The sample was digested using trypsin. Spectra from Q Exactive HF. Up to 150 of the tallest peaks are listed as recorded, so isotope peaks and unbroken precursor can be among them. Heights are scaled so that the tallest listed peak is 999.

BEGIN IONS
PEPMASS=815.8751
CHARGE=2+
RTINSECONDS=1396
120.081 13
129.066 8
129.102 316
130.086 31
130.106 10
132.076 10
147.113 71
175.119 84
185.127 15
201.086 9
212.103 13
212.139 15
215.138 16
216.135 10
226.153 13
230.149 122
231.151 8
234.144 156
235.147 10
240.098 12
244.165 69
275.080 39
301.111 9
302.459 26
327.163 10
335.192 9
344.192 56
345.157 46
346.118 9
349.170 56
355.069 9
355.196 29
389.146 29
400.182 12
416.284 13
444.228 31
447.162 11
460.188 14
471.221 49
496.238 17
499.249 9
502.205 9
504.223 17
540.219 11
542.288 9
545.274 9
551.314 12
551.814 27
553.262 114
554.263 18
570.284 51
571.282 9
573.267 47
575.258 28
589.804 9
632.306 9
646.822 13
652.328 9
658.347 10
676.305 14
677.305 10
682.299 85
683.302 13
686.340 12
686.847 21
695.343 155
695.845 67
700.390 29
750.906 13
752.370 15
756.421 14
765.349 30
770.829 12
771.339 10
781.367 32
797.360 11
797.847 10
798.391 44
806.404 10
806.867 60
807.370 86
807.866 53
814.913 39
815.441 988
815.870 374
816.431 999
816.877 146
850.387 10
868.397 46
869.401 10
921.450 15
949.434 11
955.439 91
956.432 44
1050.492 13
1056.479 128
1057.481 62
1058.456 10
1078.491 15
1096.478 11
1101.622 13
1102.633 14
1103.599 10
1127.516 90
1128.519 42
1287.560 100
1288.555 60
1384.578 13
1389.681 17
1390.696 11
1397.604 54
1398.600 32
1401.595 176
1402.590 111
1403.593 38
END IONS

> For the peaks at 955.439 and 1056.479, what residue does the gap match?
A gap of 101.040 fits threonine (T), residue mass 101.048.

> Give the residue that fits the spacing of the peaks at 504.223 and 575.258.
They sit 71.035 apart, and that matches alanine (A) (residue mass 71.037).

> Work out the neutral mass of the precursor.
Evaluating 2 × (m/z − 1.00728) gives 1629.736 Da.

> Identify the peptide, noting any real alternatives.
  TKNC[+57.0215]ATSSVEGFDSK: 99%

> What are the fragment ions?
120.081 imm(F), 129.102 y1-H2O, 130.086 y1-NH3, 130.106 y1-H2O 13C, 147.113 y1, 212.139 b2-H2O, 216.135 y2-H2O, 230.149 b2, 231.151 b2 13C, 234.144 y2, 235.147 y2 13C, 275.080 internal NC[+57.0215], 327.163 b3-NH3, 344.192 b3, 346.118 internal NC[+57.0215]A, 349.170 y3, 447.162 internal NC[+57.0215]AT, 496.238 y4, 504.223 b4, 553.262 y5, 554.263 y5 13C, 575.258 b5, 676.305 b6, 677.305 b6 13C, 682.299 y6, 683.302 y6 13C, 765.349 y14++, 781.367 y7, 806.867 prec-H2O++, 807.370 prec-NH3++, 807.866 prec-NH3++ 13C, 815.870 prec++, 850.387 b8, 868.397 y8, 869.401 y8 13C, 921.450 a9, 949.434 b9, 955.439 y9, 1050.492 a10, 1056.479 y10, 1057.481 y10 13C, 1078.491 b10, 1127.516 y11, 1128.519 y11 13C, 1287.560 y12, 1288.555 y12 13C, 1384.578 y13-NH3, 1397.604 b13, 1398.600 b13 13C, 1401.595 y13, 1402.590 y13 13C, 1403.593 y13 13C2

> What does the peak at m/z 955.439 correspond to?
What appears at m/z 955.439 is y9, namely the last 9 residues (SSVEGFDSK), charge 1+.

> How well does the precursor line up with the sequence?
Theoretical m/z 815.8725; mass error +3.2 ppm.

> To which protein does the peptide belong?
Nodal modulator 1 (100118729, A0A7M7H8G7), residues 237 to 251.